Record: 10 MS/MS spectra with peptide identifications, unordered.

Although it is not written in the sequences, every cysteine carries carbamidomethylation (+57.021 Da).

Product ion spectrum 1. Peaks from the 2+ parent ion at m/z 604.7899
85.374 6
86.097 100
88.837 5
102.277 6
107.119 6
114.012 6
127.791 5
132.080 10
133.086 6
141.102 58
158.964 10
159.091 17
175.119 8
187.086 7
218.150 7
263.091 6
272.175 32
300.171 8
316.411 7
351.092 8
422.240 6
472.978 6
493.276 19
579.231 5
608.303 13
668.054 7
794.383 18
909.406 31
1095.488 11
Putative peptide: IWDWDAGFAK
Reliability: 0.99
PTMs: none; Calculated mass: 1207.5662 Da
Interpreted peaks:
86.097: L/I immonium
159.091: W immonium
218.150: y2
272.175: a2
300.171: b2
422.240: y4
493.276: y5
608.303: y6
794.383: y7
909.406: y8
1095.488: y9

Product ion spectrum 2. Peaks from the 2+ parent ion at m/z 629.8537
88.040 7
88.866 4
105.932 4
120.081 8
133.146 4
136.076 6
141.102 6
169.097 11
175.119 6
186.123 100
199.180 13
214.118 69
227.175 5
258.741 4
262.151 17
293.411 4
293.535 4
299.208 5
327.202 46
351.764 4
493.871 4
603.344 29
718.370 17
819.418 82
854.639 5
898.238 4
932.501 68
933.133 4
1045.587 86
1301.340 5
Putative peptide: NVLITDVLESR
Reliability: 0.99
PTMs: none; Calculated mass: 1257.6929 Da
Interpreted peaks:
88.040: D immonium
175.119: y1
186.123: a2
199.180: internal LI-CO
214.118: b2
227.175: internal LI
262.151: y2
299.208: a3
327.202: b3
603.344: y5
718.370: y6
819.418: y7
932.501: y8
1045.587: y9

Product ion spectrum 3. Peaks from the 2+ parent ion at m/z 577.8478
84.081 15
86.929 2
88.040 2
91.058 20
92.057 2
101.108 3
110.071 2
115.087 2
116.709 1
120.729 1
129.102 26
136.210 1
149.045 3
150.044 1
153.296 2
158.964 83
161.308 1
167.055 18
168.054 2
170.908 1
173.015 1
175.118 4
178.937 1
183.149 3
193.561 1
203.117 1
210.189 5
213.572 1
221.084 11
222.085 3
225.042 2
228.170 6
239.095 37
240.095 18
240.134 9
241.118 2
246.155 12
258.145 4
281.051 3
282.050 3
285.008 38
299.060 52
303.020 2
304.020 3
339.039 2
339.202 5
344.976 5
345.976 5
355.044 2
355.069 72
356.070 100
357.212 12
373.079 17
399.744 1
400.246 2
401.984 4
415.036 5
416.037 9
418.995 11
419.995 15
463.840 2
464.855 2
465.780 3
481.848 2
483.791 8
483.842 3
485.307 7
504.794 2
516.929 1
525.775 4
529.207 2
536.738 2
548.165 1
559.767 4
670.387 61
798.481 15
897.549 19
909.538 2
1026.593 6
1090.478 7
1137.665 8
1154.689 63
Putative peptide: KEVKPVVEAR
Reliability: 0.99
PTMs: none; Calculated mass: 1153.6819 Da
Interpreted peaks:
84.081: K-NH3 immonium
101.108: a1
175.118: y1
240.134: b2-H2O
241.118: b2-NH3
246.155: y2
258.145: b2
339.202: b3-H2O
357.212: b3
399.744: y7 2+
485.307: b4
504.794: y9-H2O 2+
670.387: y6
798.481: y7
897.549: y8
909.538: b8
1026.593: y9
1154.689: precursor

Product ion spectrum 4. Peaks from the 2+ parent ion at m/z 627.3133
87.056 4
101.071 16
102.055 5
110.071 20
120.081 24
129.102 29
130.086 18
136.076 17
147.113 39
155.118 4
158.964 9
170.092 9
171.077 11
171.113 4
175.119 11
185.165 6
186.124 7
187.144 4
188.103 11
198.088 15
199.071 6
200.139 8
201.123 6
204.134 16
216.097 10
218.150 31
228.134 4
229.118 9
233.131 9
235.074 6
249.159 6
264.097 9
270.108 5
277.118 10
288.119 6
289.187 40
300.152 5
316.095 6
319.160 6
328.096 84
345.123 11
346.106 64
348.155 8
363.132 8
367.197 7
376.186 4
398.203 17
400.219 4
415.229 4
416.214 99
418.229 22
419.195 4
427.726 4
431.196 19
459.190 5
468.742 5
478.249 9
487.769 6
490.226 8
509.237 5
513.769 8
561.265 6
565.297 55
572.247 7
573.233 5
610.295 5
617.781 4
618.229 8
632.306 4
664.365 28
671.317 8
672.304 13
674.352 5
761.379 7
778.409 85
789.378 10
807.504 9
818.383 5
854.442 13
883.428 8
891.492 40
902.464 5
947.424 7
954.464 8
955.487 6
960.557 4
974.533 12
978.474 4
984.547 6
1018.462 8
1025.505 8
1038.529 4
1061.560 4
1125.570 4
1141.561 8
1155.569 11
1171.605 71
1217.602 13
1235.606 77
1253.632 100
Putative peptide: QSM(ox)INVFEAAK
Reliability: 0.99
PTMs: oxidation on M3; Calculated mass: 1252.6122 Da
Interpreted peaks:
87.056: N immonium
101.071: a1
102.055: E immonium
120.081: F immonium
129.102: y1-H2O
130.086: y1-NH3
147.113: y1
188.103: a2
198.088: b2-H2O
199.071: b2-NH3
200.139: y2-H2O
201.123: y2-NH3
216.097: b2
218.150: y2
289.187: y3
345.123: b3-H2O
346.106: b3-NH3
348.155: internal SM(ox)I
363.132: b3
376.186: internal VFE
400.219: y4-H2O
418.229: y4
419.195: internal FEAA
459.190: b4-NH3
490.226: internal NVFE
565.297: y5
572.247: b5-H2O
573.233: b5-NH3
664.365: y6
671.317: b6-H2O
672.304: b6-NH3
761.379: y7-NH3
778.409: y7
818.383: b7-H2O
891.492: y8
947.424: b8-H2O
974.533: y9-CH4SO
1018.462: b9-H2O
1038.529: y9
1061.560: y10-CH4SO
1125.570: y10
1253.632: precursor

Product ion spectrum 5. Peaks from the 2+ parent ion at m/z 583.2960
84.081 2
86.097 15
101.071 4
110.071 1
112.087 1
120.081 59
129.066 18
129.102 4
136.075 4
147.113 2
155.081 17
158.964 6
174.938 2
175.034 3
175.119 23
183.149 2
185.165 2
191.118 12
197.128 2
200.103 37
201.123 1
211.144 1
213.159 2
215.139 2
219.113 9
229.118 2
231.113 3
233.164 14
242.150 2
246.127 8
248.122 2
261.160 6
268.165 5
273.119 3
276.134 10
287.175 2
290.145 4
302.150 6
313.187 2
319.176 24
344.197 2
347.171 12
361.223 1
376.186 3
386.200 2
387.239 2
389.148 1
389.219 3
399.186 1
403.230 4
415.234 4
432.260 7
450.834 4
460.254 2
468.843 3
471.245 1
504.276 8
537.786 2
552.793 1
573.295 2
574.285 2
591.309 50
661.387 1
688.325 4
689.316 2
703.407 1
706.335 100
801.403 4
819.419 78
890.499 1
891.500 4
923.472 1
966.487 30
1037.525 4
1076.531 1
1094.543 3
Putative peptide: AGAFLDSTLDR
Reliability: 0.99
PTMs: none; Calculated mass: 1164.5775 Da
Interpreted peaks:
86.097: L/I immonium
101.071: a2
112.087: R-NH3 immonium
120.081: F immonium
129.066: b2
175.119: y1
191.118: internal AF-CO
197.128: internal TL-H2O
200.103: b3
201.123: internal LD-CO
215.139: internal TL
219.113: internal AF
229.118: internal LD
233.164: internal FL-CO
261.160: internal FL
273.119: y2-NH3
276.134: internal GAF
290.145: y2
319.176: a4
347.171: b4
376.186: internal FLD
386.200: y3-NH3
389.219: internal GAFL
403.230: y3
432.260: a5
460.254: b5
504.276: y4
573.295: y5-H2O
574.285: precursor-H2O 2+
591.309: y5
688.325: y6-H2O
706.335: y6
801.403: y7-H2O
819.419: y7
966.487: y8
1037.525: y9
1076.531: y10-H2O
1094.543: y10

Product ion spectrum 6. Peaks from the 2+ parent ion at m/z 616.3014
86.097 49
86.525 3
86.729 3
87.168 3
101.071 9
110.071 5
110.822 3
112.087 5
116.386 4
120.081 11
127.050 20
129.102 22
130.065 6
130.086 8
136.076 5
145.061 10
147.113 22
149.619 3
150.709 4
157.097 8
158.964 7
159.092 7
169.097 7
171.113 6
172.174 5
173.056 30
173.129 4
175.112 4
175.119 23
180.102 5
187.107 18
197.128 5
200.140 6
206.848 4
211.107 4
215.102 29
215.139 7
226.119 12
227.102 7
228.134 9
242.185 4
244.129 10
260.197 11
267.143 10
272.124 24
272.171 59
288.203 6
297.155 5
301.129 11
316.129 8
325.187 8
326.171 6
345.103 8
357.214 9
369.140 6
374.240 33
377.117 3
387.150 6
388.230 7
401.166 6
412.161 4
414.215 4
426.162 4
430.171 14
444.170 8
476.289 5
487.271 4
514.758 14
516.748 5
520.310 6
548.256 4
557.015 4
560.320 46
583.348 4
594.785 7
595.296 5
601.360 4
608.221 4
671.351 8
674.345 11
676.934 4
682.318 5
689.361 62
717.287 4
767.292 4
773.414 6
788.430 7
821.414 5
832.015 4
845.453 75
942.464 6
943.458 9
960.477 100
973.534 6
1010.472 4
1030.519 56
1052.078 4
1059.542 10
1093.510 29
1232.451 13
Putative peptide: GDVDGVEWNIK
Reliability: 0.99
PTMs: none; Calculated mass: 1230.5881 Da
Interpreted peaks:
86.097: L/I immonium
129.102: y1-H2O
130.086: y1-NH3
145.061: a2
147.113: y1
157.097: internal GV
159.092: W immonium
173.056: b2
187.107: internal DV-CO
200.140: internal NI-CO
215.102: internal DV
228.134: internal NI
242.185: y2-H2O
244.129: a3
260.197: y2
272.124: b3
301.129: internal WN
316.129: internal EW
357.214: y3-NH3
369.140: b4-H2O
374.240: y3
387.150: b4
401.166: internal DGVE
412.161: internal EWN-H2O
414.215: internal WNI
426.162: b5-H2O
430.171: internal EWN
444.170: b5
560.320: y4
671.351: y5-H2O
689.361: y5
788.430: y6
845.453: y7
942.464: y8-H2O
943.458: y8-NH3
960.477: y8
1059.542: y9

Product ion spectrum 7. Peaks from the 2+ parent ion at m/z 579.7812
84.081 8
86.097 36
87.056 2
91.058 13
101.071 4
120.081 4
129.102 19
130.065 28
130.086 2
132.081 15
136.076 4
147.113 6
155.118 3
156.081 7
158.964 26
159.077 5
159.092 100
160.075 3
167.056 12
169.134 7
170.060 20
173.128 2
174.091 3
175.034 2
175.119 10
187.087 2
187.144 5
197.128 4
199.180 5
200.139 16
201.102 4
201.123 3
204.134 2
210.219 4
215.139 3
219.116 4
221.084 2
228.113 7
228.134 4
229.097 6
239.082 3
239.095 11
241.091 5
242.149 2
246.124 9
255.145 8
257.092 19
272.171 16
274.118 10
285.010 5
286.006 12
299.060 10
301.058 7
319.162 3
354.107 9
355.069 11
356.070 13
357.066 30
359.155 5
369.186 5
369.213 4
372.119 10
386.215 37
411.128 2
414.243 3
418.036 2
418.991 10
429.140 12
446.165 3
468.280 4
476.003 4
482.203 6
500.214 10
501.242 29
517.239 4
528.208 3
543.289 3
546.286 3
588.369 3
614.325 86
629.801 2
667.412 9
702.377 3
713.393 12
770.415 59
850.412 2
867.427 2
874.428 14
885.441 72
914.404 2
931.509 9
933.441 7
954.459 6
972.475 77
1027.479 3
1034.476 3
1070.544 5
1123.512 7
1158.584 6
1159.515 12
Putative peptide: WSDGVLDNPR
Reliability: 0.99
PTMs: none; Calculated mass: 1157.5465 Da
Interpreted peaks:
86.097: L/I immonium
87.056: N immonium
159.092: W immonium
175.119: y1
246.124: a2
255.145: y2-NH3
272.171: y2
274.118: b2
359.155: internal SDGV
369.186: y3-NH3
386.215: y3
446.165: b4
501.242: y4
614.325: y5
713.393: y6
770.415: y7
867.427: y8-H2O
885.441: y8
954.459: y9-H2O
972.475: y9

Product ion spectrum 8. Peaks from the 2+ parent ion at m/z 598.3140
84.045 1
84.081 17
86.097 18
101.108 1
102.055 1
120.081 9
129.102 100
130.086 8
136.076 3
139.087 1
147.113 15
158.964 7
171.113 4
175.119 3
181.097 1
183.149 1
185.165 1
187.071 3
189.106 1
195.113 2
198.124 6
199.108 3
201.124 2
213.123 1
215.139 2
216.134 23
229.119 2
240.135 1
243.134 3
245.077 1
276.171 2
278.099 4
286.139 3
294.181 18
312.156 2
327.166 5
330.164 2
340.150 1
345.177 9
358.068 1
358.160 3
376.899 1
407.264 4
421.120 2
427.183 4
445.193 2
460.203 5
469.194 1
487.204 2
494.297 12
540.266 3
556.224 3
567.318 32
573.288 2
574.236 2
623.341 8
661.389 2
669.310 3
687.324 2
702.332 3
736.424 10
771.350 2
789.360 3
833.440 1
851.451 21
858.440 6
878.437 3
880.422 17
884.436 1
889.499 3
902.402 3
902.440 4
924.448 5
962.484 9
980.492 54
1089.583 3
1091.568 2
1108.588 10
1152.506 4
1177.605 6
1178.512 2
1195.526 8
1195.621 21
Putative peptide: SKEDLESLFK
Reliability: 0.99
PTMs: none; Calculated mass: 1194.6132 Da
Interpreted peaks:
84.045: E-H2O immonium
84.081: K-NH3 immonium
86.097: L/I immonium
101.108: K immonium
102.055: E immonium
120.081: F immonium
129.102: y1-H2O
130.086: y1-NH3
147.113: y1
198.124: b2-H2O
199.108: b2-NH3
201.124: internal SL
215.139: internal LE-CO
216.134: b2
229.119: internal DL
243.134: internal LE
245.077: internal ED
276.171: y2-H2O
294.181: y2
312.156: internal LES-H2O
327.166: b3-H2O
330.164: internal LES
340.150: internal EDL-H2O
345.177: b3
358.160: internal EDL
407.264: y3
445.193: internal DLES
460.203: b4
487.204: internal EDLE
494.297: y4
573.288: b5
623.341: y5
702.332: b6
736.424: y6
771.350: b7-H2O
789.360: b7
833.440: y7-H2O
851.451: y7
884.436: b8-H2O
902.440: b8
962.484: y8-H2O
980.492: y8
1091.568: y9-NH3
1108.588: y9
1195.621: precursor

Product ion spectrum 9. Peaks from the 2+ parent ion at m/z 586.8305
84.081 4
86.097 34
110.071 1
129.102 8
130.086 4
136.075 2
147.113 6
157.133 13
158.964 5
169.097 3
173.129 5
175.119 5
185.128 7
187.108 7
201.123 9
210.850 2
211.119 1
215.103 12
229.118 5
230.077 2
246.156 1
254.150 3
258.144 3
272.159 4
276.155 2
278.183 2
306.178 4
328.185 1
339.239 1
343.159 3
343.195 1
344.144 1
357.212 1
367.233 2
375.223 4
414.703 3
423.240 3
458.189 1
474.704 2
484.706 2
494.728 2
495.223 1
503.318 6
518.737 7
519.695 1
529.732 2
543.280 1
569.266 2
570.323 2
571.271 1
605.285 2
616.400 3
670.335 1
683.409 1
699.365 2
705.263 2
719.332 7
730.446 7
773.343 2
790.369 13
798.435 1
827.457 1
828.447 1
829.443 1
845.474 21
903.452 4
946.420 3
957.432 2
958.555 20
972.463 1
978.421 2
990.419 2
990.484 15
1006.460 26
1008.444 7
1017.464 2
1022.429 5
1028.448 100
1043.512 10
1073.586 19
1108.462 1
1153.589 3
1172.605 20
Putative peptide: VDIDNIKVEK
Reliability: 0.99
PTMs: none; Calculated mass: 1171.6449 Da
Interpreted peaks:
84.081: K-NH3 immonium
86.097: L/I immonium
129.102: y1-H2O
130.086: y1-NH3
147.113: y1
187.108: a2
215.103: b2
258.144: y2-H2O
276.155: y2
328.185: b3
343.159: internal IDN
344.144: internal DID
357.212: y3-H2O
375.223: y3
423.240: y7 2+
458.189: internal DIDN
503.318: y4
616.400: y5
670.335: b6
730.446: y6
798.435: b7
827.457: y7-H2O
828.447: y7-NH3
845.474: y7
958.555: y8
1073.586: y9

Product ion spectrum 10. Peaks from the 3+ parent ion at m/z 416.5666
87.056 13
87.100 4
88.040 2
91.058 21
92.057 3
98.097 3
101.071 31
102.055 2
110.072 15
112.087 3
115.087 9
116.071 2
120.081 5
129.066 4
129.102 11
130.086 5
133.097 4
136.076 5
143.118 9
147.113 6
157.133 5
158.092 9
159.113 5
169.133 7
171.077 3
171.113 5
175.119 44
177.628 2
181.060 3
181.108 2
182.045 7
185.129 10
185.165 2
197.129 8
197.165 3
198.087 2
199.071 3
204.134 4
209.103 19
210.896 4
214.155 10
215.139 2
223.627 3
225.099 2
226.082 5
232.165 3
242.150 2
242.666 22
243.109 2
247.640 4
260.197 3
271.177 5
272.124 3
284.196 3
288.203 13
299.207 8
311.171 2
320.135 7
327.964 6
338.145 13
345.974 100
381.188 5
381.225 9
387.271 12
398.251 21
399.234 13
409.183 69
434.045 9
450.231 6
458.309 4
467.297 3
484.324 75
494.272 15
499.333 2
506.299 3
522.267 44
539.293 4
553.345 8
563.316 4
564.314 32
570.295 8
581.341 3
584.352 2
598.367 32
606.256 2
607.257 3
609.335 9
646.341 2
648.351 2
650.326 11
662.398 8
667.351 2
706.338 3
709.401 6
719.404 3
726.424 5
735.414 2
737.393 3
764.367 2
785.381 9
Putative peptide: HAEAIQNPVIR
Reliability: 0.99
PTMs: none; Calculated mass: 1246.6782 Da
Interpreted peaks:
87.056: N immonium
101.071: Q immonium
102.055: E immonium
110.072: H immonium
112.087: R-NH3 immonium
157.133: internal AI-CO
158.092: y1-NH3
169.133: internal PV-CO
175.119: y1
181.108: a2
185.129: internal AI
197.129: internal PV
209.103: b2
214.155: internal IQ-CO
242.150: internal IQ
242.666: y4 2+
243.109: internal QN
271.177: y2-NH3
272.124: internal AEA
288.203: y2
311.171: internal NPV
320.135: b3-H2O
338.145: b3
381.188: a4
387.271: y3
409.183: b4
467.297: y4-NH3
484.324: y4
494.272: a5
522.267: b5
581.341: y5-NH3
598.367: y5
650.326: b6
709.401: y6-NH3
726.424: y6
764.367: b7

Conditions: The sample originates from Candidatus Nitrosocaldus cavascurensis. The study investigates the subunit composition of the archaeal ammonia monooxygenase (AMO) complex using blue-native PAGE complexome profiling of membrane protein complexes. This dataset covers the thermophilic ammonia-oxidizing archaeon Nitrosocaldus cavascurensis, grown as a bioreactor batch culture; selected gel bands from one membrane preparation were analysed by mass spectrometry. Proteolysis was carried out with trypsin. Note that the instrument was Q Exactive HF. Fragments with a clear isotope pattern were recalculated as singly charged ions.